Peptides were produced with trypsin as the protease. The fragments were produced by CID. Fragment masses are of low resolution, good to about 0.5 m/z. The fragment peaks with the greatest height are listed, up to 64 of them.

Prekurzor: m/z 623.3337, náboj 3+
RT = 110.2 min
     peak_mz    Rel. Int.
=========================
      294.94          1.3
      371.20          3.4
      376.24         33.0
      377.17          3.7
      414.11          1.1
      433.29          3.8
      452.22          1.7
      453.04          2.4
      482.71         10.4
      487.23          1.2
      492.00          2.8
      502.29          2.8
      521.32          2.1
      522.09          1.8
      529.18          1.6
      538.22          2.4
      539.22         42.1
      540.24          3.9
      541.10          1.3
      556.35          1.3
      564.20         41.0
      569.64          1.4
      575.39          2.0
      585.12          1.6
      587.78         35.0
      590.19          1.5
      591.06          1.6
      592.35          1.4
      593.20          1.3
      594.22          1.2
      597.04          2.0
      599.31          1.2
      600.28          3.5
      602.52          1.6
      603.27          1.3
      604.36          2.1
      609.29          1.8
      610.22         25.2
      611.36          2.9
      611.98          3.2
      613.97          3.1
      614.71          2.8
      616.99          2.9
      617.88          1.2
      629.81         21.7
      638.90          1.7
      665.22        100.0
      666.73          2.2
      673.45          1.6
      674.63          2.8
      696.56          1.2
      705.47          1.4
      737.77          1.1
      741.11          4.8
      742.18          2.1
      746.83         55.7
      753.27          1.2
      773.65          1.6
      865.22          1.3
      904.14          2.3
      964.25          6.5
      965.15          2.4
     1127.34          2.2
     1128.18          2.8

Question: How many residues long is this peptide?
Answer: Its length is 12 residues.

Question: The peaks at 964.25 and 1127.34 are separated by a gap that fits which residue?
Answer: Subtraction gives 163.09, which matches the residue mass of tyrosine (Y) (163.06).

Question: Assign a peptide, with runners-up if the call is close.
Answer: [+229.1629]-GVNSFMVYMAYK[+229.1629] [firm]

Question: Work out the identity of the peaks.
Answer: y4(2+) = 371.20, y1 = 376.24, y1 iso1 = 377.17, b6(2+) = 433.29, b7(2+) = 482.71, y6(2+) = 502.29, y2 = 539.22, y2 iso1 = 540.24, b8(2+) = 564.20, y3 = 610.22, y3 iso1 = 611.36, b9(2+) = 629.81, b10(2+) = 665.22, y4 = 741.11, y4 iso1 = 742.18, b11(2+) = 746.83, b7 = 964.25, b7 iso1 = 965.15, b8 = 1127.34

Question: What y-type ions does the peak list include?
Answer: y1, y2, y3, y4 and y6.

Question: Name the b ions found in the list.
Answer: b6, b7, b8, b9, b10 and b11.

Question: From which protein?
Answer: Dihydropyrimidinase-related protein 3 (Dpysl3, Q62188), residues 160 to 171.

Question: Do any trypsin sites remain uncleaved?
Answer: The peptide contains none.